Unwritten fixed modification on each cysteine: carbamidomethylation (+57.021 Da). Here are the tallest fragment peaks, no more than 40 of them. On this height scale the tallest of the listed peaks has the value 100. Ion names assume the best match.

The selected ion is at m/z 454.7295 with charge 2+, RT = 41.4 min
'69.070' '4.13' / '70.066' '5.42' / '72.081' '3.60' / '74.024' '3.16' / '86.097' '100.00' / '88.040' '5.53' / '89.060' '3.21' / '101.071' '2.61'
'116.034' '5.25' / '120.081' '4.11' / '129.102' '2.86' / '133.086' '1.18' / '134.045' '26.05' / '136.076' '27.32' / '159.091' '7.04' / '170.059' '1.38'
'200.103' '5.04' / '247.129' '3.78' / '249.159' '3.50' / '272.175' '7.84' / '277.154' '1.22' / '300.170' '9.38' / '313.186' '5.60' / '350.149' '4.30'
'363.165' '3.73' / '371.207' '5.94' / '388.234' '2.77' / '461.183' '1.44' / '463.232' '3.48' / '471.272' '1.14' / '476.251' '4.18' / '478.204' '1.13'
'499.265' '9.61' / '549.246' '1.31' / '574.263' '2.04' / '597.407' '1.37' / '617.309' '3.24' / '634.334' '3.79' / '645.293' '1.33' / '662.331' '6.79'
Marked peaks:
y1 +D	134.045
y2 +I	247.129
b2 +WL	300.170
b3 +A	371.207
b4 +Q	499.265
b5 +Y	662.331
y1-H2O	116.034
a2	272.175
a4	471.272
a5	634.334
int(AQ)	200.103
int(YI-CO)	249.159
int(YI)	277.154
int(LAQ)	313.186
int(AQY)	363.165
int(LAQY)	476.251
imm. L/I	86.097
imm. D	88.040
imm. Q	101.071
imm. Y	136.076
imm. W	159.091
Candidate peptides: {"WLAQYID": "95%"}
Mods: none
Precursor mass error: +0.5 ppm
Bonds covered: 5 of 6
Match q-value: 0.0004
Protein match: small monomeric GTPase (NEZAVI_LOCUS15183, A0A9P0HSI1)

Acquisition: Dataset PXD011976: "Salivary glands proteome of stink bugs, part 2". Sample from Nezara viridula. Peptides were generated by digestion with trypsin. The mass spectrometer was Q Exactive Plus.